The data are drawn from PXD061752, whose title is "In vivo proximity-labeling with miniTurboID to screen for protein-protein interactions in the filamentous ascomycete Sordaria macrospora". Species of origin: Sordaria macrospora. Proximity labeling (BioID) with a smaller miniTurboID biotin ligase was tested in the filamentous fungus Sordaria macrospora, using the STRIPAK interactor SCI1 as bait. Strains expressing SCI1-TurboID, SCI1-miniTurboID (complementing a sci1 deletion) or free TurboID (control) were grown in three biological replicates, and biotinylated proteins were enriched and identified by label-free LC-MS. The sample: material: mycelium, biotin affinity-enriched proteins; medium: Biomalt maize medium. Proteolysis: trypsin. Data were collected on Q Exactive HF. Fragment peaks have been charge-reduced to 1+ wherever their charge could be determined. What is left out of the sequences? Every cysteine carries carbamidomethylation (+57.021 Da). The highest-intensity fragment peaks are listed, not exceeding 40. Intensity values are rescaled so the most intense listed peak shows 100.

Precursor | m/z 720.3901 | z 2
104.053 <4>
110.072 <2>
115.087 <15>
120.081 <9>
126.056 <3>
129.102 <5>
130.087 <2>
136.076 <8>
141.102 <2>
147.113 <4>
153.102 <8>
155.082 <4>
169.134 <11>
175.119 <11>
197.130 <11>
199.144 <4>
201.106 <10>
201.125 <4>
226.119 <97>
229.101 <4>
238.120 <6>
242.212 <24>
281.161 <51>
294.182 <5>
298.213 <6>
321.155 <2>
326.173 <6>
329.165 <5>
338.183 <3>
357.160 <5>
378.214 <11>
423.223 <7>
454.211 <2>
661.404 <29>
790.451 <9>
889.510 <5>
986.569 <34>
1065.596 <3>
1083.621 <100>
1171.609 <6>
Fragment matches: y1 at 175.12 | y2 at 338.18 | y5 at 661.40 | y6 at 790.45 | y7 at 889.51 | y8 at 986.57 | y9 at 1083.62 | b3 at 226.12 | b4 at 357.16 | b5 at 454.21 | y2-17 at 321.16 | a4 at 329.17 | internal GP at 155.08 | internal PV-28 at 169.13 | internal PV at 197.13 | internal PM-28 at 201.11 | internal PM at 229.10 | internal PPV at 294.18 | internal PVE at 326.17 | internal PPVE at 423.22 | imm. M at 104.05 | imm. Y at 136.08
Sequence: AGPMPPVEPLIYR
Match probability: 99%
Mods: none
Molecular formula: C67H106N16O17S
Cleavages seen: 8 of 12
From protein: Cyanate hydratase (cyn1, A0A8S9A359)
Residues the ladder does not order: A1-P3, P9-I11